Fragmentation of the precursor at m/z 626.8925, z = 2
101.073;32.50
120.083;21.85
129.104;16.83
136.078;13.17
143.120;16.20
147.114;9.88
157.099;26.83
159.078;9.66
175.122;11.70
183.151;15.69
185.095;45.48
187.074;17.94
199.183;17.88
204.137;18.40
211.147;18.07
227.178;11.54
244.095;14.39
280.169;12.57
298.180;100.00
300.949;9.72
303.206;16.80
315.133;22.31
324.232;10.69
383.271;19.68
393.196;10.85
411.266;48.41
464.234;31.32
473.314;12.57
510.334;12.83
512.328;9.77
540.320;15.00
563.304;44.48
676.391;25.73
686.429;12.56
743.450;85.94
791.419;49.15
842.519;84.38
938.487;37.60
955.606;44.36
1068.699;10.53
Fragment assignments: 147.114 -> y1+ +K; 204.137 -> y2+ +G; 303.206 -> y3+ +V; 473.314 -> y5+ +GL; 686.429 -> y8+ +GGV; 743.450 -> y9+ +G; 842.519 -> y10+ +V; 955.606 -> y11+ +I; 1068.699 -> y12+ +I; 185.095 -> b2+ +SP; 298.180 -> b3+ +I; 411.266 -> b4+ +I; 510.334 -> b5+ +V; 129.104 -> y1-H2O+; 280.169 -> b3-H2O+; 157.099 -> a2+; 383.271 -> a4+; 183.151 -> int PI-CO; 199.183 -> int II-CO; 211.147 -> int PI; 227.178 -> int II; 324.232 -> int PII
What it could be: {"SPIIVGGGVGLVGK": "99%"}
Modified residues: none
Calculated mass: 1251.7551 Da
Intensity explained: 62%
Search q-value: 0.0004
Peptide ends: one end was not made by the enzyme

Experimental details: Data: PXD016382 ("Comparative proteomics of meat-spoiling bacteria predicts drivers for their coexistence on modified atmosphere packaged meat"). Conditions of this sample: material: bacterial cells; medium: meat simulation medium; time: exponential growth phase. Digested with trypsin. For these measurements the instrument was Q Exactive HF-X and fragmentation was done by HCD.